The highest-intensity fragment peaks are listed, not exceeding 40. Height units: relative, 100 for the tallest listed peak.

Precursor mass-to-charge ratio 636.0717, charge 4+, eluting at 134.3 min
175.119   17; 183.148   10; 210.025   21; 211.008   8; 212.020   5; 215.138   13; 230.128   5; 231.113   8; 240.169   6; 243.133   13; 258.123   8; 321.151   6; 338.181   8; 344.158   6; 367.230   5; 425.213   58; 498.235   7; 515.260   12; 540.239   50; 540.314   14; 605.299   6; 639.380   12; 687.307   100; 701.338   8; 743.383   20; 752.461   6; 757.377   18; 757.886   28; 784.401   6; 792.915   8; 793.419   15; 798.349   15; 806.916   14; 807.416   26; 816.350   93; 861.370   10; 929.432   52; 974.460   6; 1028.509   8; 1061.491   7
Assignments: 175.119 = y1, 338.181 = y2, 425.213 = y3, 540.239 = y4, 687.307 = y5, 344.158 = y5++, 816.350 = y6, 929.432 = y7, 1028.509 = y8, 784.401 = y14++, 258.123 = b2, 515.260 = b4, 701.338 = b5, 861.370 = b6, 974.460 = b7, 1061.491 = b8, 757.377 = b13++, 806.916 = b14++, 321.151 = y2-NH3, 498.235 = b4-NH3, 230.128 = a2, 215.138 = int(LE-CO), 243.133 = int(LE), 367.230 = int(GPIV), 757.886 = b13++ isotope, 807.416 = b14++ isotope
Proposed sequence: WAKEWC[Carbamidomethyl]LSGKGPIVLEFDSYR
Conf.: 99%
Alternative assignments: nothing close
Mass error: +2.2 ppm; Share of listed intensity explained: 79%; Bonds covered: 14 of 20; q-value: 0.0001; Precursor neutral mass: 2540.258 Da; Stretches of unproven order: W1-A2, K3-E4, G9-I13

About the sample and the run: Species listed for the study: Leishmania tarentolae and Trypanosoma cruzi cruzi. Proteins were digested with trypsin. Data were collected on Q Exactive.